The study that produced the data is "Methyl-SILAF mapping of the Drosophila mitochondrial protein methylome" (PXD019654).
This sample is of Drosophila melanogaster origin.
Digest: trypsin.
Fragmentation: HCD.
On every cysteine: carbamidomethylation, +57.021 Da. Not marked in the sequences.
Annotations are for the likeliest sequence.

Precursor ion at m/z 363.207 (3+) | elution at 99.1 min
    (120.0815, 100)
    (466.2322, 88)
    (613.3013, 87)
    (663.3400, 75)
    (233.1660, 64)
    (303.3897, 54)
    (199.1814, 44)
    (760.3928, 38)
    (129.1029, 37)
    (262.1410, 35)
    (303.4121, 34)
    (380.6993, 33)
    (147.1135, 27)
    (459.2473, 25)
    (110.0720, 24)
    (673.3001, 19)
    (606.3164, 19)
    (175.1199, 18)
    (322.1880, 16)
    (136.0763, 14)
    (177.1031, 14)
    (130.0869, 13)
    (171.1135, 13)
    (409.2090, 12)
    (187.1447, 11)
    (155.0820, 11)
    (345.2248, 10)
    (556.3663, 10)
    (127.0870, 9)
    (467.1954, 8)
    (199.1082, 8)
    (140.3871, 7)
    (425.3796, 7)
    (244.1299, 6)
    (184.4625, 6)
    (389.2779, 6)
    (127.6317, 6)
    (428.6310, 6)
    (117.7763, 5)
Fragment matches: Imm-F (120.08), y5 (663.34), a2 (199.18), y6 (760.39), y6^2 (380.70), y3 (459.25), Imm-H (110.07), y4 (606.32), y1 (175.12), y2 (322.19)
Leading candidate: LLTPGFHFR (99%)
Explained intensity: 39%; Bond coverage: 6 of 8; Source protein: Probable cytochrome P450 4s3 (Cyp4s3, Q9VXY0); Residues: 126-134; Observed mass: 1086.599 Da